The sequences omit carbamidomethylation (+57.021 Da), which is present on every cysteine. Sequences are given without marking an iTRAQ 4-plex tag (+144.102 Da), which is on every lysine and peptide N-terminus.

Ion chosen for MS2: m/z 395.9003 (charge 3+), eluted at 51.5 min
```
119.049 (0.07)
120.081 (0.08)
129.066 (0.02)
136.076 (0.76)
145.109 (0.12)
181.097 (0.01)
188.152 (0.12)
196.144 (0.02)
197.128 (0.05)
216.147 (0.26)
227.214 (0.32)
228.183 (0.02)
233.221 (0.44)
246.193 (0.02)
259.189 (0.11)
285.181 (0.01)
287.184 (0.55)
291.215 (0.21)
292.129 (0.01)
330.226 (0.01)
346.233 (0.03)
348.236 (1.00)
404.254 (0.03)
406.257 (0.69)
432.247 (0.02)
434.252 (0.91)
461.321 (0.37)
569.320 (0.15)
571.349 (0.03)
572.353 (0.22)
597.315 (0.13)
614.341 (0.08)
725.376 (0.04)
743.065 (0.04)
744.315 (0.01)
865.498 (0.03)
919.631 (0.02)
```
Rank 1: AAFYQLGK (confident)
Modifications: only the fixed ones
Precursor error: -0.6 ppm
Bond coverage: 7 of 7
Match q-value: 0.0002
Protein: Enolase (eno, Q5F8Z2)
Residues whose order the peaks leave open: none
Ion assignments:
* 120.081 = imm. F
* 136.076 = imm. Y
* 145.109 = cleaved tag
* 188.152 = a1
* 216.147 = b1
* 259.189 = a2
* 287.184 = b2
* 291.215 = y1
* 292.129 = int. YQ
* 330.226 = y2-H2O
* 348.236 = y2
* 406.257 = a3
* 434.252 = b3
* 461.321 = y3
* 569.320 = a4
* 572.353 = y4-NH3
* 597.315 = b4
* 725.376 = b5

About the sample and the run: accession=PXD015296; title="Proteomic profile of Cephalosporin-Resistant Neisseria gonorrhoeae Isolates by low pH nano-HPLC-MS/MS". Origin (species): Neisseria gonorrhoeae. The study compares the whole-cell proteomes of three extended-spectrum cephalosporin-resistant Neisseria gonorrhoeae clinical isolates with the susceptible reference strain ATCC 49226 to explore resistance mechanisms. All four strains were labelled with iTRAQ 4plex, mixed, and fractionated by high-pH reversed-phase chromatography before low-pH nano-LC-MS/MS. Sample conditions: material: cells; medium: GC agar; time: 20 h growth; extract: whole-cell lysate, tryptic peptides; itraq channels: reference strain ATCC 49226 (114) and three cephalosporin-resistant clinical isolates (115, 116, 117). Proteins were subjected to digestion with trypsin. These spectra were measured on Q Exactive.